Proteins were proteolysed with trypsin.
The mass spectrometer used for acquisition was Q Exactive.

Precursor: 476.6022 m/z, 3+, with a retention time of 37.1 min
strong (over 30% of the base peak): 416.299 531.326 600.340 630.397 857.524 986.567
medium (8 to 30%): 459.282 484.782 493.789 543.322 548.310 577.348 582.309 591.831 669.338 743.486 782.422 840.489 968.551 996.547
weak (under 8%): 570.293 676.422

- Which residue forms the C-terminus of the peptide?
  Lysine, symbol K.

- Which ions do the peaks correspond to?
  - y3, 416.299
- y8-H2O(2+), 484.782
- y8(2+), 493.789
- y4, 531.326
- y9(2+), 543.322
- y10-NH3(2+), 591.831
- y10(2+), 600.340
- y5, 630.397
- y6, 743.486
- y7-NH3, 840.489
- y7, 857.524
- y8-H2O, 968.551
- y8, 986.567

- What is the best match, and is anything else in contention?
  DINVENLVDLRK
Conf.: confident

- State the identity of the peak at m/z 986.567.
  m/z 986.567 represents y8, namely the last 8 residues (ENLVDLRK), charge 1+.